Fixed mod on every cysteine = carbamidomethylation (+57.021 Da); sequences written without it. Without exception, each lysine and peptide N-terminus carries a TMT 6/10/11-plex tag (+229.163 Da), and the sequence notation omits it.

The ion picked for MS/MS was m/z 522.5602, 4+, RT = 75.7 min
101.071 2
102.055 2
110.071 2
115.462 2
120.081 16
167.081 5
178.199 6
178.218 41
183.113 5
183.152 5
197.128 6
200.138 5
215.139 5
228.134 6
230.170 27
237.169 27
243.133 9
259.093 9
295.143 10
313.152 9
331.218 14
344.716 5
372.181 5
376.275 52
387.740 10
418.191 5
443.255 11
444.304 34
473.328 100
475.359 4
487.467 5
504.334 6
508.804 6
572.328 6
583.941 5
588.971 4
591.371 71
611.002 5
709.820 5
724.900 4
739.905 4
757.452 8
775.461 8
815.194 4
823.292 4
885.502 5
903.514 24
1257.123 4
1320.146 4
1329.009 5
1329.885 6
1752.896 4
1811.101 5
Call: TLFPSQIEELNLPK
Confidence: 0.99
Other contenders: none
PTMs: only the fixed ones
Monoisotopic mass: 2086.2080 Da
Precursor mass error: +1.8 ppm
Intensity explained: 69%
Backbone bonds with an ion: 7 of 13
From protein: Serine protease inhibitor A3K (Serpina3k, P07759)
Protein's organism: Mus musculus
Neutral mass: 2086.212 Da
Order not fixed by the main ion series: P4-S5, I7-L12
Assignments: 376.275 is y1, 473.328 is y2, 237.169 is y2 2+, 331.218 is b1, 444.304 is b2, 591.371 is b3, 775.461 is b5, 903.514 is b6, 757.452 is b5-H2O, 885.502 is b6-H2O, 200.138 is internal-LN-CO, 215.139 is internal-IE-CO, 228.134 is internal-LN, 243.133 is internal-IE, 259.093 is internal-EE, 295.143 is internal-PSQ-H2O, 313.152 is internal-PSQ, 101.071 is Q immonium, 102.055 is E immonium, 120.081 is F immonium, 230.170 is intact tag

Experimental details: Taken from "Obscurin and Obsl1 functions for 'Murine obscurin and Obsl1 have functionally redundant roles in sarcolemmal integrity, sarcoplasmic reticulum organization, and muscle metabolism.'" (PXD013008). The sample was prepared from Mus musculus. Recorded for this sample: run type: fraction series; material: soleus muscle. The proteins were cleaved with trypsin. Acquired on LTQ Orbitrap Elite with HCD.